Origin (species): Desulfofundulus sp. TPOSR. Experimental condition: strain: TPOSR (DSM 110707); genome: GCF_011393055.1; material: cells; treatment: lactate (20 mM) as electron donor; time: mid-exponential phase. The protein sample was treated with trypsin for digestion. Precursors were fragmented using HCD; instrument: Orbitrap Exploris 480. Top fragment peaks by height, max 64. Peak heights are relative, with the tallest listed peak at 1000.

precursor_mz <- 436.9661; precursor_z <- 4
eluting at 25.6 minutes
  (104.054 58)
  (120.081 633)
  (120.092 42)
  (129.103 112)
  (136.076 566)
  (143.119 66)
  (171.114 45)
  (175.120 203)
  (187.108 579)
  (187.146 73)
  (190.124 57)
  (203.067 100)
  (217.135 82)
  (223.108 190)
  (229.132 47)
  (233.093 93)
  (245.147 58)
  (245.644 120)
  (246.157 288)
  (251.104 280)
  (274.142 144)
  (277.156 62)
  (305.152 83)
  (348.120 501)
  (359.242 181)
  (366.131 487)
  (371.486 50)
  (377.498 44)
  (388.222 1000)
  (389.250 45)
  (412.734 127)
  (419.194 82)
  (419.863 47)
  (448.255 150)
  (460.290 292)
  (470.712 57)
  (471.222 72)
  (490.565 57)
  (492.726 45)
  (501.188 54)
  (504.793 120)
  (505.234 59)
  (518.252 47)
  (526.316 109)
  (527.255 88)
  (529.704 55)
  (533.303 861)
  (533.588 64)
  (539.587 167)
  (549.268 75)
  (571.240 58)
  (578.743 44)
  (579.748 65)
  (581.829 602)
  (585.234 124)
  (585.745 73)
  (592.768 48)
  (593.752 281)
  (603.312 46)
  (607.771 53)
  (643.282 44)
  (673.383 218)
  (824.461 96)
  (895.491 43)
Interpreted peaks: 175.120: y1 +R | 246.157: y2 +A | 359.242: y3 +I | 460.290: y4 +T | 492.726: y9 2+ | 549.268: y10 2+ +I | 593.752: b11 2+ | 643.282: b12 2+ +V | 229.132: y2-NH3 | 585.234: b11-NH3 2+ | 104.054: imm(M) | 120.081: imm(F)
Best hit: KFGSPMITNDGVTIAR + a calcium ion in place of two protons (+37.947 Da) (site open) 40%